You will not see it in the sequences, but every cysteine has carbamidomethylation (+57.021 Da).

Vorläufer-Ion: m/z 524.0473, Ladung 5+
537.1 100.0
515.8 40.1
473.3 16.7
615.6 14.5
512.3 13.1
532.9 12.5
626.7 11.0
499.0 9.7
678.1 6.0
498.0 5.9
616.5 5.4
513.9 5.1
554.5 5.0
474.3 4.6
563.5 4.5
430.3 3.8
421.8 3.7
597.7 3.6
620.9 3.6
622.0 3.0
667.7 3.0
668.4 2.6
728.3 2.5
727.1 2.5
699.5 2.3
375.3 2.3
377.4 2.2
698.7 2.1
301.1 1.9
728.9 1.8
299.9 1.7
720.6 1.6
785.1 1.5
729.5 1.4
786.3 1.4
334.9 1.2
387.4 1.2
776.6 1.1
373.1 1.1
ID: [Carbamyl]-ADKDYHFKVDNDENEHQLSLR
Certainty: likely
Competing matches: ADKDYHFK[Carbamyl]VDNDENEHQLSLR, long shot; ADK[Carbamyl]DYHFKVDNDENEHQLSLR, long shot
Measured neutral mass: 2615.200 Da
Fragment ions for the leading candidate:
537.1 100.0 ?
515.8 40.1 b(8)-H2O^2+
473.3 16.7 b(4)
615.6 14.5 y(15)^3+
512.3 13.1 ?
532.9 12.5 ?
626.7 11.0 ?
499.0 9.7 y(8)^2+
678.1 6.0 y(11)^2+
498.0 5.9 ?
616.5 5.4 ?
513.9 5.1 ?
554.5 5.0 ?
474.3 4.6 b(4) 13C
563.5 4.5 ?
430.3 3.8 ?
421.8 3.7 ?
597.7 3.6 ?
620.9 3.6 y(10)^2+
622.0 3.0 ?
667.7 3.0 ?
668.4 2.6 ?
728.3 2.5 ?
727.1 2.5 ?
699.5 2.3 ?
375.3 2.3 y(3)
377.4 2.2 y(6)^2+
698.7 2.1 ?
301.1 1.9 ?
728.9 1.8 ?
299.9 1.7 ?
720.6 1.6 ?
785.1 1.5 ?
729.5 1.4 ?
786.3 1.4 ?
334.9 1.2 ?
387.4 1.2 ?
776.6 1.1 ?
373.1 1.1 ?

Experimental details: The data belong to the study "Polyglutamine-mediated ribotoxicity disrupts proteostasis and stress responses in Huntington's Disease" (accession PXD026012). The study's record names Homo sapiens and Mus musculus. Sample details: method: CID, ion trap MS/MS peak list (MaxQuant). The protein sample was treated with trypsin for digestion. Expect fragment mass errors of up to 0.5 m/z.